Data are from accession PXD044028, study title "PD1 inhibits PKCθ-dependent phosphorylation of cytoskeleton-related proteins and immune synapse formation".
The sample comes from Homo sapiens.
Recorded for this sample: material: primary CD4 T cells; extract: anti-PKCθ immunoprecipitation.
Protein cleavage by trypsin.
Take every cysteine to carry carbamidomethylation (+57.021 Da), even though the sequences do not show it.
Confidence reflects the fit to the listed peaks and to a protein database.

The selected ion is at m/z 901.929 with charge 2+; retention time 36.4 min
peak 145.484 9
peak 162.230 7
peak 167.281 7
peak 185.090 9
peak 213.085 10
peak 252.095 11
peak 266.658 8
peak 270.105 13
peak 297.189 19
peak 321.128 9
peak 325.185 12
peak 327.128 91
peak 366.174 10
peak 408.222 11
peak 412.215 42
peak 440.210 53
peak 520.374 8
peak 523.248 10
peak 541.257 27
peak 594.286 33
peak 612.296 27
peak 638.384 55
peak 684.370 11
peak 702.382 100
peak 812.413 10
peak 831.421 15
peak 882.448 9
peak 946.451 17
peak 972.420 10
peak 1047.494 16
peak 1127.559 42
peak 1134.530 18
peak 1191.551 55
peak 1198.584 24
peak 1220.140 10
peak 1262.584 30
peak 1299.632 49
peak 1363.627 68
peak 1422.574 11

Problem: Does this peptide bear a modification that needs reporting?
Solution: Yes (oxidation on M15).

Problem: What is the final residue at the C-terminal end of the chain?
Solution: It is lysine (K).

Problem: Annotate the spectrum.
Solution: {"a2": 185.090, "b2": 213.085, "b3-H2O": 252.095, "b3": 270.105, "int. PGGI": 325.185, "b4": 327.128, "a5": 412.215, "b5": 440.210, "b6-H2O": 523.248, "b6": 541.257, "b7-H2O": 594.286, "b7": 612.296, "y6-CH4SO": 638.384, "y6-H2O": 684.370, "y6": 702.382, "y7": 831.421, "y8-CH4SO": 882.448, "y8": 946.451, "b11": 972.420, "y9": 1047.494, "y10": 1134.530, "y11": 1191.551, "y12-CH4SO": 1198.584, "y12": 1262.584, "y13-CH4SO": 1299.632, "y13": 1363.627}

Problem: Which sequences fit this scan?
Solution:
#1 DPGGITAGSTDEPPM[+15.9949]LTK, high, 99%

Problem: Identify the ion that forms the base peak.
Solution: You are looking at y6 at m/z 702.382, which corresponds to the last 6 residues (PPMLTK), charge 1+.